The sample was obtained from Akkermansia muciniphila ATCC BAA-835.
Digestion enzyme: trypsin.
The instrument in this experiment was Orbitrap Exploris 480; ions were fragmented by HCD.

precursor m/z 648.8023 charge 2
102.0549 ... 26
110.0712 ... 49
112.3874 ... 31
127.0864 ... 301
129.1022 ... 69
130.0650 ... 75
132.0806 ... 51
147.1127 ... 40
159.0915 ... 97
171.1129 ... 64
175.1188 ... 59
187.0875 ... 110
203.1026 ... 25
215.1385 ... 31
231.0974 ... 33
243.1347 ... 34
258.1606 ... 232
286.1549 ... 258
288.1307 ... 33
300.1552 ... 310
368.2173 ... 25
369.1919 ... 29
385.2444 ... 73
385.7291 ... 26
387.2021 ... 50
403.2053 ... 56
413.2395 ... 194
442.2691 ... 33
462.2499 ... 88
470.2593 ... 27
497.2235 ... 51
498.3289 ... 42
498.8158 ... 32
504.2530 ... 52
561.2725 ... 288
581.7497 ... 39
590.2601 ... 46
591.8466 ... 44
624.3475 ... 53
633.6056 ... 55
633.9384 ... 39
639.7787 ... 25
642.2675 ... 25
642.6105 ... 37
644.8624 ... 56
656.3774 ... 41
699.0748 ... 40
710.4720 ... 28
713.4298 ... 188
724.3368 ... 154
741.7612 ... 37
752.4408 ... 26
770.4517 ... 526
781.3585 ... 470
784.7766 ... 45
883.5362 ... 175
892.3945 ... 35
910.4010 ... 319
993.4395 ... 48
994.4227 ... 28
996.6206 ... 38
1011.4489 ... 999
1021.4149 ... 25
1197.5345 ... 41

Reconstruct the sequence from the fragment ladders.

Precursor neutral mass is 1295.590 Da (m/z 648.8023, charge state 2+).

Reading from the C-terminal end, the y series starts at water plus a proton (19.018):
y1 175.1188: +156.1010 = R
y? 403.2053: +228.0865 = a gap that could be M + P, or N + N
y? 504.2530: +101.0477 = T
y? 561.2725: +57.0195 = G
y? 724.3368: +163.0643 = Y
y? 781.3585: +57.0217 = G
y? 910.4010: +129.0425 = E
y? 1011.4489: +101.0479 = T
y? 1197.5345: +186.0856 = W
From the last y ion up to MH+: 99.06 = V

From a start of one proton (1.007), the b ions read from the N-terminal end:
b2 286.1549: +285.1476 = a gap that could be E + R, or V + W
b3 387.2021: +101.0472 = T

Sequence with mass gaps: VWTEGYGT[228.0865 Da]R.

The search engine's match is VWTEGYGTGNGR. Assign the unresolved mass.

GNG weighs 228.086, for the gap of 228.0865.
Peptide mass: 1295.589 Da (calculated).

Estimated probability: 0.99
Peak identities: 102.0549 is Imm-E, 159.0915 is Imm-W, 175.1188 is y1, 203.1026 is internal TE-CO, 231.0974 is internal TE, 258.1606 is a2, 286.1549 is b2, 369.1919 is b3-H2O, 387.2021 is b3, 403.2053 is y4, 497.2235 is y10-H2O²⁺, 504.2530 is y5, 561.2725 is y6, 590.2601 is y11-H2O²⁺, 724.3368 is y7, 781.3585 is y8, 892.3945 is y9-H2O, 910.4010 is y9, 993.4395 is y10-H2O, 994.4227 is y10-NH3, 1011.4489 is y10, 1197.5345 is y11